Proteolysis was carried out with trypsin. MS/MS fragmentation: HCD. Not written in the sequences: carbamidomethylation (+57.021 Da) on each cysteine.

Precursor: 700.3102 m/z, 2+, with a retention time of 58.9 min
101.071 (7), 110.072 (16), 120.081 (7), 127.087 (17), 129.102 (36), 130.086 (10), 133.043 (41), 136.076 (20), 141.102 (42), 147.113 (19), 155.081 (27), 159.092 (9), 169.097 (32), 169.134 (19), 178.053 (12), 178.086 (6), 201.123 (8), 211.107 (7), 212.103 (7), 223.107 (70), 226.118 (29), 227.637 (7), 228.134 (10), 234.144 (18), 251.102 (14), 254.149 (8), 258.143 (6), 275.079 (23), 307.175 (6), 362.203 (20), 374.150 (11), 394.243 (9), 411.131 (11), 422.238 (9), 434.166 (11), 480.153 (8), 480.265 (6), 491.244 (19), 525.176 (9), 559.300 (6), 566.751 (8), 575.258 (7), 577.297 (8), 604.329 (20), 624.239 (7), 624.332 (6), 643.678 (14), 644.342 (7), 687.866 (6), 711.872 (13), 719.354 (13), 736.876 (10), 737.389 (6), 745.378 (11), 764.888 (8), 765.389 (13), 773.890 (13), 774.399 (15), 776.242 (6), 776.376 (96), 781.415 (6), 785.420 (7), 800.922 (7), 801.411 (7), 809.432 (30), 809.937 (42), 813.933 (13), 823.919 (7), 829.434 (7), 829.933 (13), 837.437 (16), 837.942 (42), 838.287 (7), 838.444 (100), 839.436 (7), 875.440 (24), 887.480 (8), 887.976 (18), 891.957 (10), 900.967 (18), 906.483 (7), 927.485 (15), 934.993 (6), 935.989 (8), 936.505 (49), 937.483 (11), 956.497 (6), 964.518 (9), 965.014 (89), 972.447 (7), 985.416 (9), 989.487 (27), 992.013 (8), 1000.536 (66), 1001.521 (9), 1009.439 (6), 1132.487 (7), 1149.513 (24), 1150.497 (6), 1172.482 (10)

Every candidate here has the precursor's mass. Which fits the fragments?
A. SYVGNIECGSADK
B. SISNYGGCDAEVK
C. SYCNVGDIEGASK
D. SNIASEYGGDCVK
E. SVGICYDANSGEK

SYCNVGDIEGASK, candidate C.

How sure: 0.99
Matched peaks: 776.376 = y8, 223.107 = a2, 133.043 = immonium C(cam), 129.102 = y1-H2O, 989.487 = y10, 1149.513 = y11, 875.440 = y9, 136.076 = immonium Y, 604.329 = y6, 362.203 = y4, 147.113 = y1, 491.244 = y5, 234.144 = y2, 251.102 = b2, 719.354 = y7, 411.131 = b3, 374.150 = int CNV, 130.086 = y1-NH3, 525.176 = b4, 566.751 = y11-NH3++, 972.447 = y10-NH3, 1132.487 = y11-NH3, 575.258 = y11++, 624.239 = b5